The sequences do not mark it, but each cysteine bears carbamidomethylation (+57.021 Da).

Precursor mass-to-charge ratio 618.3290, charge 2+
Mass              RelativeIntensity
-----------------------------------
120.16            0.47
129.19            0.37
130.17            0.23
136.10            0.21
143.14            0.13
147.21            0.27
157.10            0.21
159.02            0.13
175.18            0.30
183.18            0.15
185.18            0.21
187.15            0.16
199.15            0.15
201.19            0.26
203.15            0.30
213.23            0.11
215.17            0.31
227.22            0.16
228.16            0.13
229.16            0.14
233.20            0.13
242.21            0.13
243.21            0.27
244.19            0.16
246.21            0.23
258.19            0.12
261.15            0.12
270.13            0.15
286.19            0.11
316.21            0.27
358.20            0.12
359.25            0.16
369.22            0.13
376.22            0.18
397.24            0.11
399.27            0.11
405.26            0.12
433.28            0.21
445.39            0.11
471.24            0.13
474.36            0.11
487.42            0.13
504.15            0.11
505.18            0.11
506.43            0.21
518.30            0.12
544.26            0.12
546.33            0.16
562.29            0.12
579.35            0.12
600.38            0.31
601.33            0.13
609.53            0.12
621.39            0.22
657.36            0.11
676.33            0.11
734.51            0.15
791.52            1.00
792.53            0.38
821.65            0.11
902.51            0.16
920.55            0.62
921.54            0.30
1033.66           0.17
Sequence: SDLEGLDFIVK
Est. probability: 99%
Alternative assignments: n/a
Elemental formula: C56H90N12O19
Calculated monoisotopic mass: 1234.6445 Da
Precursor mass error: -0.9 ppm
Intensity explained: 48%
Backbone bonds with an ion: 9 of 10
Precursor neutral mass: 1234.643 Da
Order not shown by the fragments: S1-D2
Identified fragments:
| m/z | ion |
|---|---|
| 791.52 | y7 |
| 920.55 | y8 |
| 120.16 | F immonium |
| 792.53 | y7 M+1 |
| 129.19 | y1-H2O |
| 175.18 | a2 |
| 203.15 | b2 |
| 921.54 | y8 M+1 |
| 316.21 | b3 |
| 147.21 | y1 |
| 246.21 | y2 |
| 621.39 | y5 |
| 506.43 | y4 |
| 185.18 | b2-H2O |
| 1033.66 | y9 |
| 359.25 | y3 |
| 902.51 | y8-H2O |
| 734.51 | y6 |
| 609.53 | precursor-H2O^2+ |
| 445.39 | b4 |

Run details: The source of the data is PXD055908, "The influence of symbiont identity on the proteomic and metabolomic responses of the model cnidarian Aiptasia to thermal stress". The material is from Exaiptasia diaphana. Sample details: material: host tissue fraction (symbionts removed). Digest: trypsin. Acquisition: HCD on Orbitrap Fusion Lumos. The fragment scans are low resolution (about ±0.5 m/z).